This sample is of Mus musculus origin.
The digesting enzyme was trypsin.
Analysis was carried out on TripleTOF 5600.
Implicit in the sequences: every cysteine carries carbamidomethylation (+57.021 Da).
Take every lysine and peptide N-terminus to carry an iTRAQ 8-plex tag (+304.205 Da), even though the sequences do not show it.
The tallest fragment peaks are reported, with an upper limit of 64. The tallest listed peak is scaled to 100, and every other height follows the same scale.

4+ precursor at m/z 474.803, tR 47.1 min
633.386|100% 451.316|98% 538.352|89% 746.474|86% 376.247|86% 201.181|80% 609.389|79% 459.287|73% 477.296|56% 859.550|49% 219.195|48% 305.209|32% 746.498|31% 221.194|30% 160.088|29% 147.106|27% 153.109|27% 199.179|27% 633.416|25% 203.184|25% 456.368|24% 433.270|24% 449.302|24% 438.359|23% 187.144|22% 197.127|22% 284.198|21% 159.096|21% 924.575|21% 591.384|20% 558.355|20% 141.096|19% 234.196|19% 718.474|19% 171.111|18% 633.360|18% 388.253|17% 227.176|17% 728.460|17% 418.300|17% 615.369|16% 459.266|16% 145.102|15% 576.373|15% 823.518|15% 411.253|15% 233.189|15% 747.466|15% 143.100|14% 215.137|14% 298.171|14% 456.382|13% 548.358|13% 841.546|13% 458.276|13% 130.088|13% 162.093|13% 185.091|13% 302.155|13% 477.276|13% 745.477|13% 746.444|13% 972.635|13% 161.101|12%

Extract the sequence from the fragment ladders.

For the precursor at m/z 474.803 in charge state 4+, the neutral mass is 1895.183 Da.

y series, read from the C-terminus, beginning at water plus a proton (19.018):
y1 451.316: +432.298 = K(+304.21)
y2 538.352: +87.036 = S
y3 609.389: +71.037 = A
y5 823.518: +214.129 = perhaps L/I + T (order unknown)
y6 924.575: +101.057 = T
Between the last y ion and the whole peptide (MH+): 971.62 = a gap, left open

Reading from the N-terminal end, the b series starts at a proton (1.007):
b1 376.247: +375.240 = A with the terminal +304.21
b2 477.296: +101.049 = T
b3 576.373: +99.077 = V
b4 633.386: +57.013 = G
b5 746.474: +113.088 = L/I
b6 859.550: +113.076 = L/I
b7 972.635: +113.085 = L/I

Putting the steps together: ATVGLLLT[214.129 Da]ASK. This is not a full sequence. Any L could be I.

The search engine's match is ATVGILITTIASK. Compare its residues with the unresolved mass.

214.129 = TI (calculated 214.132)
Peptide mass: 1895.192 Da (calculated).

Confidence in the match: 99%
Peak labels: 451.316 [y1], 538.352 [y2], 609.389 [y3], 823.518 [y5], 924.575 [y6], 376.247 [b1], 477.296 [b2], 576.373 [b3], 633.386 [b4], 746.474 [b5], 859.550 [b6], 972.635 [b7], 591.384 [y3-H2O], 459.287 [b2-H2O], 558.355 [b3-H2O], 615.369 [b4-H2O], 728.460 [b5-H2O], 841.546 [b6-H2O], 449.302 [a2], 718.474 [a5], 171.111 [internal GI], 187.144 [internal IT-CO], 197.127 [internal IT-H2O], 199.179 [internal IL-CO], 215.137 [internal IT], 227.176 [internal IL], 284.198 [internal GIL]